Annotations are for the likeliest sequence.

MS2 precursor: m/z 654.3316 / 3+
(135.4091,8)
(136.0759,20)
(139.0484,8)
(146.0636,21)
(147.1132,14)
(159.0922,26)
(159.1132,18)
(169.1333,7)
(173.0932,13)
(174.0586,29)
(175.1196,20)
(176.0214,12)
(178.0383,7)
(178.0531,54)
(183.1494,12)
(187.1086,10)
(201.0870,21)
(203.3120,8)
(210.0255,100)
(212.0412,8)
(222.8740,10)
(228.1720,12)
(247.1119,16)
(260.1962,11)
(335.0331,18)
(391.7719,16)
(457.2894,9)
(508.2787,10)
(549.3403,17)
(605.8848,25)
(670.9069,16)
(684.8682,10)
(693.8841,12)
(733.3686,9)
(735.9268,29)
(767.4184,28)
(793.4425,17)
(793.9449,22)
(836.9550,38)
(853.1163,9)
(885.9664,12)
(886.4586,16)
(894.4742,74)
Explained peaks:
ion	m/z
y(1)+	175.1196
y(6)++	391.7719
y(9)++	549.3403
y(10)++	605.8848
y(12)++	735.9268
y(13)++	793.4425
y(14)++	836.9550
y(15)++	894.4742
b(1)+	174.0586
y(15)-NH3++	885.9664
a(1)+	146.0636
y(13)++ isotope	793.9449
Sequences that fit:
#1 (ac)-MDSDMEISLDRLPIKR (prob. 99%)
Modified residues: acetylation on the N-terminus
Formula: C82H141N23O28S2
Monoisotopic mass: 1959.9758 Da
Precursor mass error: -1.4 ppm
Bonds covered: 8 of 15
Protein: Mediator of RNA polymerase II transcription subunit 17 (MED17, F4K460)
Neutral mass: 1959.973 Da

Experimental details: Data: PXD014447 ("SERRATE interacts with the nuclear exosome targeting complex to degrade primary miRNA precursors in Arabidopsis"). The sample analysed here came from Arabidopsis thaliana. The proteins underwent trypsin digestion. Acquisition instrument: Q Exactive.